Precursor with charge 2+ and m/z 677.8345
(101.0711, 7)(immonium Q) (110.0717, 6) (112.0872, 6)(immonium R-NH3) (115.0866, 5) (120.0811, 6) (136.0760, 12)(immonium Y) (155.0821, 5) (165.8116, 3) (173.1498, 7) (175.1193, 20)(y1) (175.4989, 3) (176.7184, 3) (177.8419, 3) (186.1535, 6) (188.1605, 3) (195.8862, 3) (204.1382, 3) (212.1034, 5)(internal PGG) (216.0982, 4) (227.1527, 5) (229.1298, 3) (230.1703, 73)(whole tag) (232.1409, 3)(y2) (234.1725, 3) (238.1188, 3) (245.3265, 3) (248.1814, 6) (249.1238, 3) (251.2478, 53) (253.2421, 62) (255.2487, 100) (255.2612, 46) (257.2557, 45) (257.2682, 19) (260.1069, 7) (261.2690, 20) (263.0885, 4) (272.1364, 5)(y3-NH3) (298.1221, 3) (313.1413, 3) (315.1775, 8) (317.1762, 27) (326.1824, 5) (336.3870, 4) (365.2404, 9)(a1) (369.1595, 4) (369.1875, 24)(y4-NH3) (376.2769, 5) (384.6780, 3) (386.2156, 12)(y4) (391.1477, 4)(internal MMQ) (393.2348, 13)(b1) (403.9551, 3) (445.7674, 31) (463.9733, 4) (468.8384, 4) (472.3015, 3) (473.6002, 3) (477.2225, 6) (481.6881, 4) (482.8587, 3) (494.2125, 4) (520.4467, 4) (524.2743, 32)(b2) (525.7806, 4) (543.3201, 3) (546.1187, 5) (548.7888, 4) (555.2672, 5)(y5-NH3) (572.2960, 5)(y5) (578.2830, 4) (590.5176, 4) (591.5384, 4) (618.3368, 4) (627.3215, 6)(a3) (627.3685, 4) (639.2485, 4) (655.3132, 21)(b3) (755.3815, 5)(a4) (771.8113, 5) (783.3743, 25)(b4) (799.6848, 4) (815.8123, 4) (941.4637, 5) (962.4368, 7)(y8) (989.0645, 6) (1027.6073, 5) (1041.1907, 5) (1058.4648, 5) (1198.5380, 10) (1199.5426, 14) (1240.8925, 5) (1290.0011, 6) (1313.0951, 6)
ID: [TMT6plex]-YMMQWPGGR
Conf.: 99%
Next best: none close
PTMs: a TMT 6/10/11-plex tag on the N-terminus; Calculated mass: 1353.6525 Da; Intensity explained: 30%; Bonds covered: 7 of 8; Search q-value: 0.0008; From protein: Family with sequence similarity 120 member C (A0A3Q2CRZ1); Residues: 700-708; Precursor neutral mass: 1353.654 Da

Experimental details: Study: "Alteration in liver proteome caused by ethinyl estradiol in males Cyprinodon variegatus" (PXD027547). The sample was sourced from Cyprinodon variegatus. Sample conditions: run type: fraction series; material: liver; sex: male; TMT mix: 5 ethinyl estradiol 100 ng/L pools and 5 solvent control (DMSO) pools; time: 7 days exposure. The digesting enzyme was trypsin. Acquired on LTQ Orbitrap Elite.